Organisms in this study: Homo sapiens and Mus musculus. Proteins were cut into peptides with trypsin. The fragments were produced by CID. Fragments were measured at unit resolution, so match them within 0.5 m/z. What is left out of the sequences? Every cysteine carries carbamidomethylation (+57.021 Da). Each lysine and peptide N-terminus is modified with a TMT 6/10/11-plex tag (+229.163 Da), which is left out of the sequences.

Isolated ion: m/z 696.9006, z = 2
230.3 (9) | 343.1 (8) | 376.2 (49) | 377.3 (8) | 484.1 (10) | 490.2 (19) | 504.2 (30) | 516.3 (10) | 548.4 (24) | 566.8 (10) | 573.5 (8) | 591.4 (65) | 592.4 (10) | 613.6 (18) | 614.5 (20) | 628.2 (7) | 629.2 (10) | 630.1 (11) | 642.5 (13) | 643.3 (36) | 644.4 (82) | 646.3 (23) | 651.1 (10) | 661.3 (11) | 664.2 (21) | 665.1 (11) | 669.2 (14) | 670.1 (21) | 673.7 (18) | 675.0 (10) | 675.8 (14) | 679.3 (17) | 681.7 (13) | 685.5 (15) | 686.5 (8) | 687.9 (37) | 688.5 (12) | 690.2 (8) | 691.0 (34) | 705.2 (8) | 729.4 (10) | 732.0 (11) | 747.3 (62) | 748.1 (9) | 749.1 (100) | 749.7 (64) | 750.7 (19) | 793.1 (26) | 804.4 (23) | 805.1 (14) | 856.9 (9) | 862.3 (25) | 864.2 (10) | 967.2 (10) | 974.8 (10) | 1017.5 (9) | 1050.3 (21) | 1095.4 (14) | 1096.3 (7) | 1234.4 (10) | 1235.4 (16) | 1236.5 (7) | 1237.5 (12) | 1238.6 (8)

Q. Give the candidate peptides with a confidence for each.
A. LSVDCVNK
Estimated probability: 0.99
Competing matches: none found

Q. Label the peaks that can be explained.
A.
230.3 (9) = n/a | 343.1 (8) = b1 | 376.2 (49) = y1 | 377.3 (8) = y1+i | 484.1 (10) = n/a | 490.2 (19) = y2 | 504.2 (30) = n/a | 516.3 (10) = n/a | 548.4 (24) = n/a | 566.8 (10) = n/a | 573.5 (8) = n/a | 591.4 (65) = n/a | 592.4 (10) = n/a | 613.6 (18) = n/a | 614.5 (20) = n/a | 628.2 (7) = n/a | 629.2 (10) = n/a | 630.1 (11) = n/a | 642.5 (13) = n/a | 643.3 (36) = n/a | 644.4 (82) = b4 | 646.3 (23) = n/a | 651.1 (10) = n/a | 661.3 (11) = n/a | 664.2 (21) = n/a | 665.1 (11) = n/a | 669.2 (14) = n/a | 670.1 (21) = n/a | 673.7 (18) = n/a | 675.0 (10) = n/a | 675.8 (14) = n/a | 679.3 (17) = n/a | 681.7 (13) = n/a | 685.5 (15) = n/a | 686.5 (8) = n/a | 687.9 (37) = precursor-H2O(2+) | 688.5 (12) = n/a | 690.2 (8) = n/a | 691.0 (34) = n/a | 705.2 (8) = n/a | 729.4 (10) = n/a | 732.0 (11) = n/a | 747.3 (62) = n/a | 748.1 (9) = n/a | 749.1 (100) = y4 | 749.7 (64) = n/a | 750.7 (19) = n/a | 793.1 (26) = n/a | 804.4 (23) = b5 | 805.1 (14) = n/a | 856.9 (9) = n/a | 862.3 (25) = n/a | 864.2 (10) = y5 | 967.2 (10) = n/a | 974.8 (10) = n/a | 1017.5 (9) = b7 | 1050.3 (21) = y7 | 1095.4 (14) = n/a | 1096.3 (7) = n/a | 1234.4 (10) = n/a | 1235.4 (16) = n/a | 1236.5 (7) = n/a | 1237.5 (12) = n/a | 1238.6 (8) = n/a

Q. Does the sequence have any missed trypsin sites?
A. The peptide contains none.